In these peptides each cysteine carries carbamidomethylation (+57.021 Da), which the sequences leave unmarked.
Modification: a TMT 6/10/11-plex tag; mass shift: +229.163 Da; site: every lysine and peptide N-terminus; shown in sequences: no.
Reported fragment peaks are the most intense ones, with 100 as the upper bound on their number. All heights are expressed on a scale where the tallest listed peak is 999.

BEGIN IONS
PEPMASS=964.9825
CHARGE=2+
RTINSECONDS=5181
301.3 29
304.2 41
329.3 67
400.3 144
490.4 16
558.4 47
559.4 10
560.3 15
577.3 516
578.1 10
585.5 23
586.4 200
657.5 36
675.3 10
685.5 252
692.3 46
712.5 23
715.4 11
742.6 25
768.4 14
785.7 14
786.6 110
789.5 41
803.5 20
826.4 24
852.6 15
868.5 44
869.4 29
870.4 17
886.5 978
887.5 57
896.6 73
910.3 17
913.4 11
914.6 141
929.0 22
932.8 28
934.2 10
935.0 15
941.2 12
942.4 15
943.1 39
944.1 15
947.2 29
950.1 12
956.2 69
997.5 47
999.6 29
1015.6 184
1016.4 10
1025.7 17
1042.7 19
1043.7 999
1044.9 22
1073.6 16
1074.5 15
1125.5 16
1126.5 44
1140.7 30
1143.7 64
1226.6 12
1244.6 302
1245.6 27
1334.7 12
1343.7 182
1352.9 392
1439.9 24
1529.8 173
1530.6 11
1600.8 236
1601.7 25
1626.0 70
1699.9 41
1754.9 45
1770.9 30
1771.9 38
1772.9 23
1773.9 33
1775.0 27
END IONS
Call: VAWVTQEPPDSGEER
Conf.: 0.99
Calculated monoisotopic mass: 1927.9479 Da; Precursor mass error: +1.3 ppm; Bonds covered: 13 of 14; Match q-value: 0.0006; From protein: Serine/threonine-protein phosphatase 6 regulatory subunit 1 (PPP6R1, Q9UPN7); Location: 58-72; Measured neutral mass: 1927.950 Da; Specificity: one end was not made by the enzyme; Order not fixed by the main ion series: G12-E13
Matched peaks:
m/z 304.2: y2
m/z 490.4: y4
m/z 577.3: y5
m/z 692.3: y6
m/z 789.5: y7
m/z 886.5: y8
m/z 1015.6: y9
m/z 1143.7: y10
m/z 1244.6: y11
m/z 1343.7: y12
m/z 1529.8: y13
m/z 1600.8: y14
m/z 329.3: b1
m/z 400.3: b2
m/z 586.4: b3
m/z 685.5: b4
m/z 786.6: b5
m/z 914.6: b6
m/z 1043.7: b7
m/z 1140.7: b8
m/z 1352.9: b10
m/z 1439.9: b11
m/z 1626.0: b13
m/z 1754.9: b14
m/z 868.5: y8-18
m/z 997.5: y9-18
m/z 1126.5: y10-17
m/z 1226.6: y11-18
m/z 896.6: b6-18
m/z 1025.7: b7-18
m/z 1334.7: b10-18
m/z 301.3: a1
m/z 558.4: a3
m/z 657.5: a4
m/z 956.2: precursor-18(2+)
m/z 887.5: y8 iso1
m/z 1016.4: y9 iso1
m/z 1245.6: y11 iso1
m/z 1530.6: y13 iso1
m/z 1601.7: y14 iso1

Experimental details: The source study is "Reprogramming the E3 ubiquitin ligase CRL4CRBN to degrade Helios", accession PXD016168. The origin of the sample is Homo sapiens. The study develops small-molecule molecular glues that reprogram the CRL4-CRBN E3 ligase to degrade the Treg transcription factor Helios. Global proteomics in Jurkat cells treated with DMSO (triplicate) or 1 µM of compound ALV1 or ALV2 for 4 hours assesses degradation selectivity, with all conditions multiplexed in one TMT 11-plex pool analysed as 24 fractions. Experimental condition: run type: fraction series; strain: Jurkat; material: cells; health: T-cell acute lymphoblastic leukemia cell line; time: 4 hours; tmt channels: vehicle (DMSO) x3, ALV1 1 µM, ALV2 1 µM; fraction: 19. The protease here was trypsin. Instrument: Orbitrap Fusion Lumos (fragmentation by CID). MS2 resolution: low (0.5 m/z tolerance).